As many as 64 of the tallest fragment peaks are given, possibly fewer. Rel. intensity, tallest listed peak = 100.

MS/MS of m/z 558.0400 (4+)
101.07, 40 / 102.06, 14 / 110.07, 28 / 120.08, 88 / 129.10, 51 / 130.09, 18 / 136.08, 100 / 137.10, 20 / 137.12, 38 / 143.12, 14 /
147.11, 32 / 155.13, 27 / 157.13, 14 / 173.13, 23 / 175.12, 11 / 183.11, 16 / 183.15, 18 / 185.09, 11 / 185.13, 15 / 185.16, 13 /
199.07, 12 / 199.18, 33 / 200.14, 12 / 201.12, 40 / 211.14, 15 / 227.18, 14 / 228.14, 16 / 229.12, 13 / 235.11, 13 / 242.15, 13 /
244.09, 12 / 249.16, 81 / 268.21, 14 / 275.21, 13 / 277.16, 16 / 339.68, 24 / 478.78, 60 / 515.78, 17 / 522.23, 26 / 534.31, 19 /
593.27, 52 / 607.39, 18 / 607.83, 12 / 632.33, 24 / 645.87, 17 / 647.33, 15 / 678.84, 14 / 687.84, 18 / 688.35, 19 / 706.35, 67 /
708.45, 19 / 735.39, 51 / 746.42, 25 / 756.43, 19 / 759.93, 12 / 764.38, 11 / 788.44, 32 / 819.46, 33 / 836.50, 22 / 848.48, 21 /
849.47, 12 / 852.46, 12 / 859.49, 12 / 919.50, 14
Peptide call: ESVSHAILQTDQALTETEKK via the M+1 peak (weak); alternatively ESVSHAILQ(+0.98)TDQALTETEKK (very weak)
A deamidated peptide is hard to tell from a heavier isotope of the unmodified one.
From protein: Guanylate-binding protein 5 (GBP5, Q96PP8); Location: 467-486; Protein's organism: Homo sapiens
Labelled peaks, assuming the first:
* 706.35 = b7-H2O
* 593.27 = b6-H2O
* 735.39 = y6
* 129.10 = y1-H2O
* 101.07 = imm Q
* 147.11 = y1
* 110.07 = imm H
* 522.23 = b5-H2O
* 632.33 = y11++
* 848.48 = y7
* 688.35 = y12-NH3++ isotope
* 687.84 = y12-NH3++
* 130.09 = y1-NH3
* 515.78 = y9-NH3++
* 102.06 = a1
* 919.50 = y8
* 275.21 = y2
* 199.07 = b2-H2O

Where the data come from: The origin of the sample is Homo sapiens. The sample: material: formalin-fixed paraffin-embedded tumor tissue; clinical group: diffuse large B-cell lymphoma; mixed: patient tumor and super-SILAC cell line standard; extract: tryptic peptides, strong anion exchange fractionation. Digest: trypsin. The fragments were produced by HCD.